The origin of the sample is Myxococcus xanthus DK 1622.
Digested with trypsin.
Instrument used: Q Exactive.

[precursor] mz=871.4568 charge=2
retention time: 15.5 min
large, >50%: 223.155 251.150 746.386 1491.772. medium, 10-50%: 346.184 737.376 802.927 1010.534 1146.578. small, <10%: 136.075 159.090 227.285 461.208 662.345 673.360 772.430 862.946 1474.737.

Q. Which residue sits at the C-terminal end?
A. Arginine (R).

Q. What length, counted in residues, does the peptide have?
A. A total of 17 residues.

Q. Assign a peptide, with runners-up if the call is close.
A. HLPAGQGAHTVLVDGNR 0.99

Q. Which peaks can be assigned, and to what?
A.
m/z 346.184: y3+ +GNR
m/z 461.208: y4+ +D
m/z 673.360: y6+ +LV
m/z 772.430: y7+ +V
m/z 1010.534: y9+ +HT
m/z 662.345: y13++
m/z 1491.772: y15+ +PA
m/z 746.386: y15++
m/z 802.927: y16++ +L
m/z 251.150: b2+ +HL
m/z 1474.737: y15-NH3+
m/z 737.376: y15-H2O++
m/z 223.155: a2+
m/z 862.946: precursor-NH3++

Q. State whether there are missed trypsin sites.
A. No missed sites.

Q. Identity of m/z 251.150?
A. The peak at m/z 251.150 comes from b2+, that is, the first 2 residues (HL), charge 1+.

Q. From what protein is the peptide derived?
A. Lipoprotein (MXAN_5293, Q1D1M8), residues 333 to 349.